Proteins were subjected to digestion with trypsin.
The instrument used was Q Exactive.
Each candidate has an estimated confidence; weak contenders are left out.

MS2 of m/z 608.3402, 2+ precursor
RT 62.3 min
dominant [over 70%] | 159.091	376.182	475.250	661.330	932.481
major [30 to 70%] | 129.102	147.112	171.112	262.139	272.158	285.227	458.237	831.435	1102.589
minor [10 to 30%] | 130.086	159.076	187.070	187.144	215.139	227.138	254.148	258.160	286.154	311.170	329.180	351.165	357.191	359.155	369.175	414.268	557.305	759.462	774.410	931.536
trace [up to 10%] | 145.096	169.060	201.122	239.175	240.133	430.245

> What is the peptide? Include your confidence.
1. IGITGLWVNDK [0.99]

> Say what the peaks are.
- y1, 147.112
- y2, 262.139
- y3, 376.182
- y4, 475.250
- y5, 661.330
- y6, 774.410
- y7, 831.435
- y8, 932.481
- y10, 1102.589
- b2, 171.112
- y1-H2O, 129.102
- y1-NH3, 130.086
- y3-NH3, 359.155
- internal TG, 159.076
- internal IT-CO, 187.144
- internal IT, 215.139
- internal GIT-H2O, 254.148
- internal WV-CO, 258.160
- internal GIT, 272.158
- internal WV, 286.154
- internal GITG, 329.180
- internal GLW, 357.191
- internal TGLW, 458.237
- imm. W, 159.091